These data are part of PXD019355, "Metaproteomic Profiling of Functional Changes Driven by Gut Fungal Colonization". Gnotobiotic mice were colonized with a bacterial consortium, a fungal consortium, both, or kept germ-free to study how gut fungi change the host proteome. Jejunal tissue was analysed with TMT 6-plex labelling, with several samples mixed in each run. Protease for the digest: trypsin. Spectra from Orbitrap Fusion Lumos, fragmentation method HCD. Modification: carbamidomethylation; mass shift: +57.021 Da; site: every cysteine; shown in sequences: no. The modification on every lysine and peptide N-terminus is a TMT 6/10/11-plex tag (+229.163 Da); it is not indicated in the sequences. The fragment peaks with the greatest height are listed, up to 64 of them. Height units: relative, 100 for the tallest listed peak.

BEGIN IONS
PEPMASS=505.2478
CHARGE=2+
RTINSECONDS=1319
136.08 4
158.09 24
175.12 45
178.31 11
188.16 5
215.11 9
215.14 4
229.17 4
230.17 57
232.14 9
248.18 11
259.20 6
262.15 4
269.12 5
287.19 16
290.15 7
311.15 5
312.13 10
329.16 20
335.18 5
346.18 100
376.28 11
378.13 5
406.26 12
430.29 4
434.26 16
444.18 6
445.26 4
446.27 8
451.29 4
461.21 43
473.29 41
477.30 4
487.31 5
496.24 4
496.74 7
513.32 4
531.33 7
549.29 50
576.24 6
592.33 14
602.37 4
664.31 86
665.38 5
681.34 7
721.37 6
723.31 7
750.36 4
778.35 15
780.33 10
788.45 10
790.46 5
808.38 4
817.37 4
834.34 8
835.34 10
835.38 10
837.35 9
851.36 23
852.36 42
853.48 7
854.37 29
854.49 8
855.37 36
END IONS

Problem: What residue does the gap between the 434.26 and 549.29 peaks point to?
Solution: The observed gap, 115.03, agrees with the residue mass of aspartate (D), 115.03.

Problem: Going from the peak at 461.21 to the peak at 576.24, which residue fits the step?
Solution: The gap comes to 115.03. The residue that fits is aspartate (D), residue mass 115.03.

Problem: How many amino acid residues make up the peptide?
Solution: Length: 7 residues.

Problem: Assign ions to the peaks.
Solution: 175.12: y1+, 232.14: y2+, 346.18: y3+, 461.21: y4+, 576.24: y5+, 723.31: y6+, 287.19: b1+, 434.26: b2+, 549.29: b3+, 664.31: b4+, 778.35: b5+, 835.38: b6+, 158.09: y1-NH3+, 215.11: y2-NH3+, 329.16: y3-NH3+, 444.18: y4-NH3+, 817.37: b6-H2O+, 259.20: a1+, 406.26: a2+, 750.36: a5+, 496.24: parent-H2O++, 496.74: parent-NH3++, 378.13: internal-FDD, 230.17: cleaved tag

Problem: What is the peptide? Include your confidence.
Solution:
1. GFDDNGR - confident

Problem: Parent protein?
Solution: Membrane metallo-endopeptidase-like 1 (Mmel1, Q9JLI3), residues 604 to 610; it is shared, with other genes numbering 1.

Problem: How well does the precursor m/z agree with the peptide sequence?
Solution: The m/z should be 505.2487 in theory, so the error is -1.7 ppm.

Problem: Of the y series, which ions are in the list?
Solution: y1, y2, y3, y4, y5 and y6.